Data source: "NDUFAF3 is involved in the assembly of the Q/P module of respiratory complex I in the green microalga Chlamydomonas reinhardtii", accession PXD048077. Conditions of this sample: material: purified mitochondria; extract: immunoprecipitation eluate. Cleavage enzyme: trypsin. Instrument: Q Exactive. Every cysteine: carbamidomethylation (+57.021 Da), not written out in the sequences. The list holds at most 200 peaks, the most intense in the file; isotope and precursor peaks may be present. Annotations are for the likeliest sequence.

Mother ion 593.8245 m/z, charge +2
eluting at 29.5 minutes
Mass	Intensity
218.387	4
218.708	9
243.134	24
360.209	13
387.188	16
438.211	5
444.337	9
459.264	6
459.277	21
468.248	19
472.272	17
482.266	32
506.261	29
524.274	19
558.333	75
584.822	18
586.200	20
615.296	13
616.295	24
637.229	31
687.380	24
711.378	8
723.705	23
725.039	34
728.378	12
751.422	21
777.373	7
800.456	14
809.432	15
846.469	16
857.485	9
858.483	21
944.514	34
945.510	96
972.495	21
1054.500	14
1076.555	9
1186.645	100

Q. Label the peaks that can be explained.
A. y4 (459.264), y5 (558.333), y6 (687.380), y7 (800.456), y8 (857.485), y9 (944.514), b2 (243.134), b4 (387.188), b7 (728.378), b5-H2O (482.266), b8-H2O (809.432), precursor-H2O++ (584.822), precursor (1186.645)

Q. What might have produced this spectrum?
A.
- LESGLEVVGQR (99%)

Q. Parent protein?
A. Uncharacterized protein (CHLRE_18g749797v5, A0A2K3CNK3), residues 1065 to 1075.

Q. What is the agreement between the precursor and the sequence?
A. The m/z should be 593.8250 in theory, so the error is -0.8 ppm.

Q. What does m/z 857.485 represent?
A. m/z 857.485 = y8; the last 8 residues (GLEVVGQR), charge 1+.